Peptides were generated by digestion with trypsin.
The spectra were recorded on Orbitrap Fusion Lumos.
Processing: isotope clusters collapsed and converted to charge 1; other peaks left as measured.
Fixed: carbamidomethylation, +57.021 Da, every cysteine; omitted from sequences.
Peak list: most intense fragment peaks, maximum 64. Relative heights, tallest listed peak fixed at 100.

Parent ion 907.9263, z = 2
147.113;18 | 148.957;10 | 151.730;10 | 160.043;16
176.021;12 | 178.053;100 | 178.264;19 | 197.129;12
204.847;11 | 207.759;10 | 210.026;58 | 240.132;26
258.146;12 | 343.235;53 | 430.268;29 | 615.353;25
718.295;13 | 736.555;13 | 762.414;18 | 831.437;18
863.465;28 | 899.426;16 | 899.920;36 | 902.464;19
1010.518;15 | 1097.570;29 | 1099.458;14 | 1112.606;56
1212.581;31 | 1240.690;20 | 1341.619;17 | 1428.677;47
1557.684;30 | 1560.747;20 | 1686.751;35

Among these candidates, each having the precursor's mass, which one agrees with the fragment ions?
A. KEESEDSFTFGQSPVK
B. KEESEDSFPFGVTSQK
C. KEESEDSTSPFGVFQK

Result: A, KEESEDSFTFGQSPVK. How many b and y ions match? 15 for A, 11 for B and 10 for C.

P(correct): 0.99
Peak assignments: 147.11 y1; 197.13 internal PV; 240.13 b2-H2O; 258.15 b2; 343.24 y3; 430.27 y4; 615.35 y6; 718.30 b6; 762.41 y7; 863.47 y8; 899.43 precursor-NH3++; 1010.52 y9; 1097.57 y10; 1212.58 y11; 1341.62 y12; 1428.68 y13; 1557.68 y14; 1686.75 y15